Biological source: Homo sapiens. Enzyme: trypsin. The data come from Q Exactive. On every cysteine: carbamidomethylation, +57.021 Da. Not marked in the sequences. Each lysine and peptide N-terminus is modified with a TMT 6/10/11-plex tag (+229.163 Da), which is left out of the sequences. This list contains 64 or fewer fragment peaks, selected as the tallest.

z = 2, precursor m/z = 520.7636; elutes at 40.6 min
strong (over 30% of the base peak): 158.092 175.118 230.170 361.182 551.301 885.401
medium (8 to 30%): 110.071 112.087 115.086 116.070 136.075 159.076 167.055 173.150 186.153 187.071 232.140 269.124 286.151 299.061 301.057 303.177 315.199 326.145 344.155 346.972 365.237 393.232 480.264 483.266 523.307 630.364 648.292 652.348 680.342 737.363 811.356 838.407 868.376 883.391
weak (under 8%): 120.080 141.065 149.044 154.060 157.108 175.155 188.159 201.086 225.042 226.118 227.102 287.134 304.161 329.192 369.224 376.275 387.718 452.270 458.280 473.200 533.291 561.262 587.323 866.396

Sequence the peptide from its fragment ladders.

With a charge of 2+, the precursor at m/z 520.7636 amounts to 1039.513 Da as a neutral molecule.

y series, C-terminal residue first, counted from water plus a proton (19.018):
y1 175.118: +156.100 = R
y2 304.161: +129.043 = E
y3 361.182: +57.021 = G
y5 561.262: +200.080 = maybe A + E; order not shown
y6 648.292: +87.030 = S
From the end of the y ladder to the whole peptide (MH+): 392.23 = Y with the terminal +229.16

b-ion ladder, read starting at the N-terminus, from a single proton (1.007):
b1 393.232: +392.225 = Y with the terminal +229.16
b2 480.264: +87.032 = S
b3 551.301: +71.037 = A
b4 680.342: +129.041 = tentatively E
b5 737.363: +57.021 = G
MH+ less water exceeds the last b ion by 285.15, corresponding to maybe E + R, or V + W; order not shown

That gives YSA[gap 129.041]GER; these steps do not settle the rest.

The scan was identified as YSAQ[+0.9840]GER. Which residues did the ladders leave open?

129.041 Da is Q[+0.9840], whose residues add up to 129.043.
Calculated mass 1039.514 Da; observed 1039.513 Da.

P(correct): 99%
Labelled peaks: 175.12 = y1, 304.16 = y2, 361.18 = y3, 561.26 = y5, 648.29 = y6, 393.23 = b1, 480.26 = b2, 551.30 = b3, 680.34 = b4, 737.36 = b5, 157.11 = y1-H2O, 158.09 = y1-NH3, 286.15 = y2-H2O, 287.13 = y2-NH3, 344.16 = y3-NH3, 473.20 = y4-NH3, 533.29 = b3-H2O, 365.24 = a1, 452.27 = a2, 523.31 = a3, 652.35 = a4, 141.07 = internal SA-H2O, 159.08 = internal SA, 187.07 = internal Q[+0.9840]G, 201.09 = internal AQ[+0.9840], 112.09 = immonium R-NH3, 136.08 = immonium Y, 230.17 = cleaved tag